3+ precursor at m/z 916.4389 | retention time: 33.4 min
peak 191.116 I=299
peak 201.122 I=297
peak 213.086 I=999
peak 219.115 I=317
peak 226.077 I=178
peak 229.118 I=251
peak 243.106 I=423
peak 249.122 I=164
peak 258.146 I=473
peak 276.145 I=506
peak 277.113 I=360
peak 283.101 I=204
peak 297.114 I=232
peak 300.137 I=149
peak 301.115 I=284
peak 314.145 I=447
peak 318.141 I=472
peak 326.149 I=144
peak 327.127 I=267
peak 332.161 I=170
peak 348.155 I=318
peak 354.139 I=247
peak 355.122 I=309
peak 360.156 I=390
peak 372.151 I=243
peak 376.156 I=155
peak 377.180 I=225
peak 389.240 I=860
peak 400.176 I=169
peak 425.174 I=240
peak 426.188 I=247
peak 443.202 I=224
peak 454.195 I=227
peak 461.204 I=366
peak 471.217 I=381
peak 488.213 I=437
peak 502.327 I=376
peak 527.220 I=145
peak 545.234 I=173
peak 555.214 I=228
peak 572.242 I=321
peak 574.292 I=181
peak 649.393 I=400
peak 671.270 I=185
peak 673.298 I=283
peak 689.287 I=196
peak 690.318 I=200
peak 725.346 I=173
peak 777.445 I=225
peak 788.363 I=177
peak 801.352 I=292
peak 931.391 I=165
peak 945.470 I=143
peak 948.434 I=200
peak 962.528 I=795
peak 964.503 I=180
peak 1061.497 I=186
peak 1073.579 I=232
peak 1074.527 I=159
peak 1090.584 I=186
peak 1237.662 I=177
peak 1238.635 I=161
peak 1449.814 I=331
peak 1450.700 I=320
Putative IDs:
1. VENGAW[Dioxidation]VAFEYPDFQGQQFILEK - fairly high
Calculated mass: 2746.2915 Da; Mass error: +1.2 ppm; Matched intensity: 45%; Backbone bonds with an ion: 12 of 22; From protein: Beta-crystallin A2 (Cryba2, Q9JJV1); Location: 50-72; Organism: Mus musculus; Neutral mass: 2746.295 Da; Residues the ladder does not order: V1-E2, N3-G4, A8-D13, G16-Q17, L21-K23
Fragment matches: a2 (201.122), b2 (229.118), y2-H2O (258.146), ENG-H2O internal (283.101), ENG internal (301.115), QGQ internal (314.145), AFE internal (348.155), PDF internal (360.156), ENGA internal (372.151), y3 (389.240), b4 (400.176), b5-NH3 (454.195), b5 (471.217), PDFQ internal (488.213), y4 (502.327), PDFQG internal (545.234), y5 (649.393), b6-H2O (671.270), PDFQGQ internal (673.298), b6 (689.287), y6 (777.445), b7 (788.363), y8 (962.528), y9-NH3 (1073.579), y9 (1090.584), y10 (1237.662)

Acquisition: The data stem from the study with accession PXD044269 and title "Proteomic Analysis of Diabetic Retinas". Sample from Mus musculus. The study asks how diabetes changes the retinal proteome and O-glycoproteome in mice. Retinas from streptozotocin-induced diabetic and vehicle-treated control mice were taken 12 weeks after injection and analysed by global GeLC-MS/MS proteomics, with a separate O-glycan enriched workflow. The digestion used trypsin. The instrument in this experiment was LTQ Orbitrap Velos; ions were fragmented by HCD.